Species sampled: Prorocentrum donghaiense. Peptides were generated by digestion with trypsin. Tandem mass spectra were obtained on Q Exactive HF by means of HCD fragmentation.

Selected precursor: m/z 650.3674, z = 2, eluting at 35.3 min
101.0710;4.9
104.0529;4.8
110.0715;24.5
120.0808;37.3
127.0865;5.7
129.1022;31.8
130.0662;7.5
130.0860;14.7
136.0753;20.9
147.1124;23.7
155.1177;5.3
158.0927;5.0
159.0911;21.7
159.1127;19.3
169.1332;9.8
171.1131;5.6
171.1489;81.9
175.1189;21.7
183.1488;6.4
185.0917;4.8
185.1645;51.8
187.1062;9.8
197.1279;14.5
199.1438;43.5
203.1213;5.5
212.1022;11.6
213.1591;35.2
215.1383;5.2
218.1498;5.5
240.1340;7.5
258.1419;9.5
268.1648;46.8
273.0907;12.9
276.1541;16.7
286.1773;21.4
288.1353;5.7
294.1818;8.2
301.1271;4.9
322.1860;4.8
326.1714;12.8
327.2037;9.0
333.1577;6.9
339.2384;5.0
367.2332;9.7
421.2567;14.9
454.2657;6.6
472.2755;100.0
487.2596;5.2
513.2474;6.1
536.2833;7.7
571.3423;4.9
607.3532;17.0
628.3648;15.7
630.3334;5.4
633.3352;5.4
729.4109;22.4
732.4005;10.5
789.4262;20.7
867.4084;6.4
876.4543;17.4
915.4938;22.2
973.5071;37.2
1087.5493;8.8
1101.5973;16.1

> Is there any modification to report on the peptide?
No, none.

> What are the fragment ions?
472.2755 -> y(4), 171.1489 -> a(2), 268.1648 -> b(3)-H2O, 199.1438 -> b(2), 129.1022 -> y(1)-H2O, 147.1124 -> y(1), 729.4109 -> y(7), 915.4938 -> y(8), 159.0911 -> imm W, 286.1773 -> b(3), 159.1127 -> internal VS-CO, 276.1541 -> y(2), 1101.5973 -> y(10), 628.3648 -> y(6), 130.0860 -> y(1)-NH3, 197.1279 -> internal VP, 326.1714 -> internal PVE, 169.1332 -> internal VP-CO, 187.1062 -> internal VS, 367.2332 -> b(4)-H2O, 258.1419 -> y(2)-H2O, 454.2657 -> y(4)-H2O, 288.1353 -> internal WT, 571.3423 -> y(5)

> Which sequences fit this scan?
* VVSVWTGVPVEK: confident

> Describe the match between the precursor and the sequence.
Using the theoretical m/z of 650.3690, one obtains an error of -2.5 ppm.